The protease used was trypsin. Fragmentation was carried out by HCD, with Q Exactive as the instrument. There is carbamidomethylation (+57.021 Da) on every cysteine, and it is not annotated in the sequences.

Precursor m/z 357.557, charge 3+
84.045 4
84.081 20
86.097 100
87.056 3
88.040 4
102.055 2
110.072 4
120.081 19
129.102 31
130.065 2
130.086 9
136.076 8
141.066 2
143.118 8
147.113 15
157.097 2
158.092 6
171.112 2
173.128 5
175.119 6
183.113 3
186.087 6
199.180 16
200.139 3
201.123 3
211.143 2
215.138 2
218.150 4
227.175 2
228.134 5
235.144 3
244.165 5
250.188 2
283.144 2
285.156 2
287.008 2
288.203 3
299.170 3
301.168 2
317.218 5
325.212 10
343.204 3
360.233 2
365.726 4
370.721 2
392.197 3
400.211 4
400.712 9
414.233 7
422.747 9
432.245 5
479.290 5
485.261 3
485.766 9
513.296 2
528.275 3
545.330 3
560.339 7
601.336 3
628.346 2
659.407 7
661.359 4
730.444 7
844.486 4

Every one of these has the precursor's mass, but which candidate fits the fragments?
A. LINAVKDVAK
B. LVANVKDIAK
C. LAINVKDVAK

LINAVKDVAK, option A.

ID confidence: 99%
Annotated peaks: 84.081 immonium K-NH3, 86.097 immonium L/I, 87.056 immonium N, 88.040 immonium D, 129.102 y1-H2O, 130.086 y1-NH3, 143.118 int(AV-CO), 147.113 y1, 158.092 int(NA-CO), 171.112 int(AV), 186.087 int(NA), 199.180 a2, 200.139 y2-H2O, 201.123 y2-NH3, 218.150 y2, 227.175 b2, 228.134 int(IN), 285.156 int(NAV), 299.170 int(INA), 317.218 y3, 365.726 y7^2, 414.233 y4-H2O, 422.747 y8^2, 432.245 y4, 479.290 y9^2, 560.339 y5, 659.407 y6, 730.444 y7, 844.486 y8